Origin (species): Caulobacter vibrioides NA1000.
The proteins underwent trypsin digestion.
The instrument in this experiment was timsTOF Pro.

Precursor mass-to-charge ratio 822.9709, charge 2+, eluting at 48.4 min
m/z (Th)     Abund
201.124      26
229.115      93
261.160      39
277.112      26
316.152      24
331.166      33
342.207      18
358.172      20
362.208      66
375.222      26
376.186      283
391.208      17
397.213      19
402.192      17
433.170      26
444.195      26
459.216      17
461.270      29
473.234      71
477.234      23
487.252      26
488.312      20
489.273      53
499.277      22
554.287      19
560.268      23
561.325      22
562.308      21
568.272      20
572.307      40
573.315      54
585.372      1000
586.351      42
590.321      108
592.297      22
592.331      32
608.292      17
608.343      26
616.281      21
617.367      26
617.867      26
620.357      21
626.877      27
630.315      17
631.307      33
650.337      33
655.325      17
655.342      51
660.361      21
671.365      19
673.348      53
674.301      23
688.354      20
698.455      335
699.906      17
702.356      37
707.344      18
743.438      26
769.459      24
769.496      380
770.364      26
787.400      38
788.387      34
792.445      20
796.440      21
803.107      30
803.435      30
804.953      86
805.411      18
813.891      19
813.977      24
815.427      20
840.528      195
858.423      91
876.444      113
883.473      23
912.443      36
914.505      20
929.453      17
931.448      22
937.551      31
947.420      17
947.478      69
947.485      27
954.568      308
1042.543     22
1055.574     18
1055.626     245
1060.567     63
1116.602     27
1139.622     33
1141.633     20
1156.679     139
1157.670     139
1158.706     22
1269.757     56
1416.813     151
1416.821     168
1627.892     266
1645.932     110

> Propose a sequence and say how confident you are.
VEFLTTNAALPLTVR (firm, 99%)

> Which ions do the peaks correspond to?
201.124 a(2); 229.115 b(2); 261.160 internal FL; 358.172 b(3)-H2O; 362.208 internal FLT; 376.186 b(3); 488.312 y(4); 489.273 b(4); 572.307 b(5)-H2O; 585.372 y(5); 590.321 b(5); 626.877 y(12)-NH3^2; 673.348 b(6)-H2O; 698.455 y(6); 699.906 y(13)-H2O^2; 769.496 y(7); 787.400 b(7)-H2O; 788.387 b(7)-NH3; 805.411 b(7); 813.977 p-H2O^2; 840.528 y(8); 858.423 b(8)-H2O; 876.444 b(8); 937.551 y(9)-NH3; 947.485 b(9); 954.568 y(9); 1042.543 b(10)-H2O; 1055.626 y(10); 1060.567 b(10); 1139.622 b(11)-H2O; 1156.679 y(11); 1269.757 y(12); 1416.821 y(13)